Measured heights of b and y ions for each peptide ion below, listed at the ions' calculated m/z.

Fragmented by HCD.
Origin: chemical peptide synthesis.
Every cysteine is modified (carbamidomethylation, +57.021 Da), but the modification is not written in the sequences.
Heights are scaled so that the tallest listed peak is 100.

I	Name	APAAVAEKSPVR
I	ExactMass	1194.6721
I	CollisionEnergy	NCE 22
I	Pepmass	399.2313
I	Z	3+
#M/Z	height [%]	Ion
169.097	14	b2
229.640	3	y4++
240.134	5	b3
371.240	8	y3
393.727	5	y7++
410.240	3	b5
443.261	8	y8++
458.272	14	y4
478.780	19	y9++
514.298	100	y10++
562.825	51	y11++
586.367	3	y5
786.447	3	y7
//

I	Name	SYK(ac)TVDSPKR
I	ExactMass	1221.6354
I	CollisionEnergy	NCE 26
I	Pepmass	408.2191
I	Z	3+
#M/Z	height [%]	Ion
175.119	6	y1
200.637	4	y3++
244.153	16	y4++
251.103	10	b2
301.666	3	y5++
303.214	2	y2
351.201	7	y6++
400.267	10	y3
401.725	43	y7++
421.208	10	b3
486.777	100	y8++
522.256	2	b4
568.309	9	y9++
602.326	38	y5
701.394	27	y6
802.442	20	y7
//

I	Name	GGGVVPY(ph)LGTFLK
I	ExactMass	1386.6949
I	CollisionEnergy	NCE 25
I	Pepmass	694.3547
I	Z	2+
#M/Z	height [%]	Ion
172.072	2	b3
271.140	44	b4
370.208	23	b5
509.754	45	y8++
559.288	34	y9++
565.334	2	y5
678.419	2	y6
921.448	2	y7
1018.501	100	y8
1117.569	20	y9
//

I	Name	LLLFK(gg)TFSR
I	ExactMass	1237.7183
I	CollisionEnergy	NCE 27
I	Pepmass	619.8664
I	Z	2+
#M/Z	height [%]	Ion
175.119	14	y1
227.175	80	b2
262.151	10	y2
340.259	25	b3
450.240	22	y6++
487.328	8	b4
506.782	84	y7++
510.267	24	y4
563.324	15	y8++
729.466	11	b5
752.405	45	y5
899.473	82	y6
1012.557	100	y7
//

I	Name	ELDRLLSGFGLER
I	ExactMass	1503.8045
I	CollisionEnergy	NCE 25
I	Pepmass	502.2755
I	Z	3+
#M/Z	height [%]	Ion
175.119	5	y1
209.126	2	y3++
237.637	3	y4++
243.134	2	b2
304.162	11	y2
311.171	25	y5++
314.177	2	b5++
339.682	5	y6++
370.719	2	b6++
383.198	10	y7++
417.246	14	y3
474.267	100	y4
514.262	2	b4
574.333	2	y10++
621.336	27	y5
627.346	11	b5
631.846	31	y11++
678.357	41	y6
688.388	5	y12++
740.430	11	b6
765.389	83	y7
827.462	5	b7
878.473	2	y8
884.484	13	b8
1031.552	1	b9
//

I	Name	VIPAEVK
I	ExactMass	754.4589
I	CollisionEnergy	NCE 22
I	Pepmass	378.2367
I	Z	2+
#M/Z	height [%]	Ion
213.160	22	b2
246.181	4	y2
272.160	50	y5++
446.261	2	y4
543.314	100	y5
//